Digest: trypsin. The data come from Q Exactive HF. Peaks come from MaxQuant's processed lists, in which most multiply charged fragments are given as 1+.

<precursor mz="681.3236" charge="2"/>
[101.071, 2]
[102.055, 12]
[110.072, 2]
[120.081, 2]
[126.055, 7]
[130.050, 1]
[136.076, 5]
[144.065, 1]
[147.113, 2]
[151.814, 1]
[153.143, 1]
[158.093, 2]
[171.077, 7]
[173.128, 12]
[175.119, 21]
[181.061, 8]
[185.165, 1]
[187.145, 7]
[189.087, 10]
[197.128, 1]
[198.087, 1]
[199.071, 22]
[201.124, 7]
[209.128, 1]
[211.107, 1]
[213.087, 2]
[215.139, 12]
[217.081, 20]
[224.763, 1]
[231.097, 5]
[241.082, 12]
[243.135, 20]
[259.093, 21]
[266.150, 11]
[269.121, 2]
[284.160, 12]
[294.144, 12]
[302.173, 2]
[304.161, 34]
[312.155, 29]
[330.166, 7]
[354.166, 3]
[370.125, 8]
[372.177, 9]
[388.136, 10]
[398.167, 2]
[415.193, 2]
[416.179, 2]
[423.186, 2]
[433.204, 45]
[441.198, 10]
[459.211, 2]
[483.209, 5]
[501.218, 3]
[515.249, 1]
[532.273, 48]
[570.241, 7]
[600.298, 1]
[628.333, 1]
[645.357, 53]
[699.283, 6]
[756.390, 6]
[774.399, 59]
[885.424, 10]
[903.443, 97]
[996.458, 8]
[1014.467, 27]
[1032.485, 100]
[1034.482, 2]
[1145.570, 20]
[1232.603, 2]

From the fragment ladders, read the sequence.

Neutral precursor mass: 1360.633 Da, from m/z 681.3236 at charge 2+.

With water plus a proton (19.018) as the starting point, the y ladder from the C-terminus reads:
y1 175.119: +156.101 = R
y2 304.161: +129.042 = E
y3 433.204: +129.043 = E
y4 532.273: +99.069 = V
y5 645.357: +113.084 = L/I
y6 774.399: +129.042 = E
y7 903.443: +129.044 = E
y8 1032.485: +129.042 = E
y9 1145.570: +113.085 = L/I
y10 1232.603: +87.033 = S
Going from the last y ion to the whole peptide (MH+): 129.04 = E

The b ions, taken from the N-terminus, build up from a proton (1.007):
b2 217.081: +216.074 = tentatively D + T, or E + S, order unknown
b3 330.166: +113.085 = L/I
b4 459.211: +129.045 = E

The peptide matched here is ESIEEELVEER; its mass is calculated as 1360.636 Da. Caveat: nothing in these steps tells L from I.

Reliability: 99%
Peak labels: 175.12 = y1, 304.16 = y2, 433.20 = y3, 532.27 = y4, 645.36 = y5, 774.40 = y6, 903.44 = y7, 1032.49 = y8, 1145.57 = y9, 1232.60 = y10, 217.08 = b2, 330.17 = b3, 459.21 = b4, 158.09 = y1-NH3, 415.19 = y3-H2O, 416.18 = y3-NH3, 515.25 = y4-NH3, 628.33 = y5-NH3, 756.39 = y6-H2O, 885.42 = y7-H2O, 1014.47 = y8-H2O, 199.07 = b2-H2O, 312.16 = b3-H2O, 441.20 = b4-H2O, 570.24 = b5-H2O, 699.28 = b6-H2O, 102.06 = a1, 189.09 = a2, 302.17 = a3, 173.13 = internal-SI-CO, 201.12 = internal-SI, 215.14 = internal-IE-CO, 231.10 = internal-EE-CO, 241.08 = internal-EE-H2O, 243.14 = internal-IE, 259.09 = internal-EE, 354.17 = internal-IEE-H2O, 370.13 = internal-EEE-H2O, 372.18 = internal-IEE, 388.14 = internal-EEE, 501.22 = internal-IEEE